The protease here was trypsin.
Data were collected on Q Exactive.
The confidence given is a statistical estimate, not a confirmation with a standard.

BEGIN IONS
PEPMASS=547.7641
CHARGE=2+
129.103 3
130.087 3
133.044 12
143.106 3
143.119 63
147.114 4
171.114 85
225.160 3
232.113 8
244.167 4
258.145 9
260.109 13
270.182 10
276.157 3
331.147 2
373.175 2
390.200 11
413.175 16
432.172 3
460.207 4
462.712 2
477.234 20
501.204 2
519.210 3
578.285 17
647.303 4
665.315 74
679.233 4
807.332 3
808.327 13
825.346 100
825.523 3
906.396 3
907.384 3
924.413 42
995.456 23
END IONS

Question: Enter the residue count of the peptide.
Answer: Residues: 10.

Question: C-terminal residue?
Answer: That is lysine (K).

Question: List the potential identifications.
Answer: VAVC[Carbamidomethyl]STSNEK (confident)

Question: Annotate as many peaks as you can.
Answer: {"y1-H2O": 129.103, "y1-NH3": 130.087, "imm C(cam)": 133.044, "a2": 143.119, "y1": 147.114, "b2": 171.114, "internal VC[Carbamidomethyl]-CO": 232.113, "y2-H2O": 258.145, "internal VC[Carbamidomethyl]": 260.109, "b3": 270.182, "y2": 276.157, "internal AVC[Carbamidomethyl]": 331.147, "y3-NH3": 373.175, "y3": 390.200, "y7^2+": 413.175, "internal TSNE": 432.172, "y4-NH3": 460.207, "y8^2+": 462.712, "y4": 477.234, "y5": 578.285, "y6-H2O": 647.303, "y6": 665.315, "y7-H2O": 807.332, "y7-NH3": 808.327, "y7": 825.346, "y8-NH3": 907.384, "y8": 924.413, "y9": 995.456}